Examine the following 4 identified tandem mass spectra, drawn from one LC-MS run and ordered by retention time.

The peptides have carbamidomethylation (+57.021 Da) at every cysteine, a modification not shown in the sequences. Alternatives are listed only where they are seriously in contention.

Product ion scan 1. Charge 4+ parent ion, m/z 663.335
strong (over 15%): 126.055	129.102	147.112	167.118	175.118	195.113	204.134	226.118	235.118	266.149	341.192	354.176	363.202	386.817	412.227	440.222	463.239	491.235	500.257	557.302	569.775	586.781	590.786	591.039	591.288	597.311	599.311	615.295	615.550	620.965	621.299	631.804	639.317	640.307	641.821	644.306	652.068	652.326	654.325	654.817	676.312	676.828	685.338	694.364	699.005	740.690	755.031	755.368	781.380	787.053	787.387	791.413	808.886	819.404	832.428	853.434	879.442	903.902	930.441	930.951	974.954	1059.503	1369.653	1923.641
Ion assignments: y1 +K at 147.112, y2 +G at 204.134, y3 +H at 341.192, y4 +A at 412.227, y6 +NQ at 654.325, y8 +PQ at 879.442, y8(2+) at 440.222, y12 at 1369.653, y12(2+) at 685.338, y16(2+) at 930.441, y21(3+) at 787.053, y22(3+) +P at 819.404, b2 +PP at 195.113, b6 at 557.302, b8 +PH at 791.413, b16(3+) at 591.288, y1-18 at 129.102, y12-17(2+) at 676.828, b10-17(2+) at 500.257, a2 at 167.118, int PPA at 266.149, int PQQ at 354.176, int PPPA at 363.202, int HPQQ at 491.235, int PPPAPH at 597.311, int PQNQAH at 676.312, y21(3+)+i at 787.387
Suggested sequence: PPPPPAPHPQQHPQQHPQNQAHGK (probable)
Calculated mass: 2649.3061 Da
Taxon: Homo sapiens
Residues the ladder does not order: P4-A6, P7-H8, P9-H12, P13-H16, P17-Q18, N19-Q20

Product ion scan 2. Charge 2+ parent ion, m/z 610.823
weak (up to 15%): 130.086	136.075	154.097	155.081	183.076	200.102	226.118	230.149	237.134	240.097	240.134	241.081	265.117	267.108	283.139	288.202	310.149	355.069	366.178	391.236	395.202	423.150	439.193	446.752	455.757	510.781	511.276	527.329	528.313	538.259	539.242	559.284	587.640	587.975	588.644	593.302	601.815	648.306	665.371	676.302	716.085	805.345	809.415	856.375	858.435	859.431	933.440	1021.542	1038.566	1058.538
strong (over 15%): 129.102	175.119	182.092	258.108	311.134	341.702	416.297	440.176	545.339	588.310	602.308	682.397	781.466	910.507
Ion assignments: y1 +R at 175.119, y2 +L at 288.202, y3 +K at 416.297, y4 +E at 545.339, y5 +H at 682.397, y5(2+) at 341.702, y6 +V at 781.466, y6(2+) at 391.236, y7 +E at 910.507, y7(2+) at 455.757, y8 +Q at 1038.566, b2 +[Gln->pyro-Glu]-QA at 183.076, b3 +Q at 311.134, b4 +E at 440.176, b5 +V at 539.242, b6 +H at 676.302, b7 +E at 805.345, b8 +K at 933.440, y4-18 at 527.329, y4-17 at 528.313, y5-17 at 665.371, y7-18(2+) at 446.752, y8-17 at 1021.542, y8-18(2+) at 510.781, y8-17(2+) at 511.276, b4-17 at 423.150, a2 at 155.081, a3 at 283.139, a6 at 648.306, precursor-18(2+) at 601.815, precursor-17(2+) at 602.308, int AQ at 200.102, int VH at 237.134, int QE-18 at 240.097, int QE at 258.108, int HE at 267.108, int EVH at 366.178, int HEK at 395.202
Suggested sequence: [Gln->pyro-Glu]-QAQEVHEKLR (secure)
Calculated mass: 1219.6309 Da
Taxon: Homo sapiens
Residues the ladder does not order: Q1-A2

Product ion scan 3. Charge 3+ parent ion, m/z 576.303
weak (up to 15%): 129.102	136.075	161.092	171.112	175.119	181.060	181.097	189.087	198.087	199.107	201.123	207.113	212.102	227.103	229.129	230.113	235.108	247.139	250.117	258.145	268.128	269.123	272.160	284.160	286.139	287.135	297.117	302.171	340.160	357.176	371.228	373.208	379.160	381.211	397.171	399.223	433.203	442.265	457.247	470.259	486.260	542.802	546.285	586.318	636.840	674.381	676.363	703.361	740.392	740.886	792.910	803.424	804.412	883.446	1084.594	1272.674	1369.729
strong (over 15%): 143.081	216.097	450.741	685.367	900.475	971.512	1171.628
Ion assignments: y3 +REE at 433.203, y4 +L at 546.285, y5 +K at 674.381, y6 +E at 803.424, y7 +P at 900.475, y7(2+) at 450.741, y8 +A at 971.512, y8(2+) at 486.260, y9 +L at 1084.594, y9(2+) at 542.802, y10 +S at 1171.628, y10(2+) at 586.318, y11 +T at 1272.674, y11(2+) at 636.840, y12 +P at 1369.729, y12(2+) at 685.367, y14(2+) +SQ at 792.910, b2 +AA at 143.081, b3 +S at 230.113, y7-17 at 883.446, y12-18(2+) at 676.363, y13-18(2+) at 740.392, y13-17(2+) at 740.886, b3-18 at 212.102, b4-18 at 340.160, int TS-28 at 161.092, int PT-28 at 171.112, int PT-18 at 181.097, int TS at 189.087, int SQ-18 at 198.087, int PT at 199.107, int SL at 201.123, int SQ at 216.097, int PE at 227.103, int EK at 258.145, int PTS-18 at 268.128, int ASQ-18 at 269.123, int SLA at 272.160, int TSL-18 at 284.160, int PTS at 286.139, int ASQ at 287.135, int TSL at 302.171, int EKL at 371.228, int TSLA at 373.208, int PTSL at 399.223, int PTSLA at 470.259
Suggested sequence: AASQPTSLAPEKLREE (secure)
Calculated mass: 1725.8897 Da
Taxon: Homo sapiens
Residues the ladder does not order: R14-E16

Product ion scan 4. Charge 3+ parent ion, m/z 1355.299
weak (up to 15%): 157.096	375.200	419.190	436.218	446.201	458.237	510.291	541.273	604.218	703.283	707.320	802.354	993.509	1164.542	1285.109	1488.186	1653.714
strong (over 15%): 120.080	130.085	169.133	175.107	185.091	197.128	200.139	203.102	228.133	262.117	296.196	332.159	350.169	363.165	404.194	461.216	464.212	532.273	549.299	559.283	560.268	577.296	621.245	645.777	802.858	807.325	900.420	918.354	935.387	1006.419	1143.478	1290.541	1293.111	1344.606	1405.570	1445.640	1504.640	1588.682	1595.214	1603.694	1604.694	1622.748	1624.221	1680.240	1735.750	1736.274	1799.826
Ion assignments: y3 +PCK at 404.194, y4 +G at 461.216, y5 +C at 621.245, y6 +W at 807.325, y7 +Q at 935.387, y8 +A at 1006.419, y9 +H at 1143.478, y10 +F at 1290.541, y10(2+) at 645.777, y11 +D at 1405.570, y11(2+) at 703.283, y12 +V at 1504.640, y13 +V at 1603.694, y13(2+) at 802.354, y15 +PV at 1799.826, y15(2+) at 900.420, y22(2+) at 1293.111, y25(2+) +FQD at 1488.186, y28(2+) +GPD at 1622.748, y29(2+) +D at 1680.240, b2 +TT at 203.102, b3 +F at 350.169, b4 +N at 464.212, b5 +I at 577.296, y1-17 at 130.085, y5-17 at 604.218, y7-17 at 918.354, b2-18 at 185.091, b3-18 at 332.159, b4-18 at 446.201, b5-18 at 559.283, b5-17 at 560.268, a2 at 175.107, a4 at 436.218, a5 at 549.299, int PV-28 at 169.133, int PV at 197.128, int NI-28 at 200.139, int NI at 228.133, int FN at 262.117, int PVV at 296.196, int TFN at 363.165, int FNI at 375.200, int PVVVD at 510.291, Imm-F at 120.080, y13(2+)+i at 802.858, y13+i at 1604.694
Suggested sequence: TTFNIQDGPDFQDRVVNSETPVVVDFHAQWCGPCK (secure)
Calculated mass: 4062.8629 Da
Taxon: Homo sapiens
Residues the ladder does not order: G8-D10, F11-D13, R14-T20, P21-V22, P33-K35

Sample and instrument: Organism(s): Homo sapiens. Fragmentation used: HCD.